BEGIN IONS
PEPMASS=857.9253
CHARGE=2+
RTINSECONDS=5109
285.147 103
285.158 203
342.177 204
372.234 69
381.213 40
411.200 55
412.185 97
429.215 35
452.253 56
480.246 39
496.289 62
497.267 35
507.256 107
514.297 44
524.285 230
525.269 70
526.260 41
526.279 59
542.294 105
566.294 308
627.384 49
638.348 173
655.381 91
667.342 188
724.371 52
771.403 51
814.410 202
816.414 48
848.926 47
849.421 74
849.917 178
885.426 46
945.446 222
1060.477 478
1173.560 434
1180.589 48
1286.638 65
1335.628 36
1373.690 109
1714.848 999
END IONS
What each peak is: 1714.85: precursor, 1060.48: y10, 1173.56: y11, 566.29: y6, 524.29: b6-H2O, 945.45: y9, 342.18: b4, 285.16: b3, 814.41: y8, 667.34: y7, 638.35: b7-NH3, 1373.69: y13, 542.29: b6, 412.19: b5-NH3, 655.38: b7, 849.42: precursor-NH3++, 525.27: b6-NH3, 1286.64: y12, 452.25: y4, 411.20: b5-H2O, 627.38: a7, 848.93: precursor-H2O++, 514.30: a6, 381.21: y3, 429.22: b5
Suggested sequence: NGLGSILDMFTGGAFSK - secure
PTMs: none
Elemental formula: C76H119N19O24S
Mass error: -2.1 ppm
Matched intensity: 82%
Observed mass: 1713.836 Da

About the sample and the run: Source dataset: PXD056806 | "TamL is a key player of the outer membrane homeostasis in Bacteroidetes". Material from Flavobacterium johnsoniae was analysed. Enzymatic digestion was performed using trypsin. The spectra were recorded on timsTOF Pro.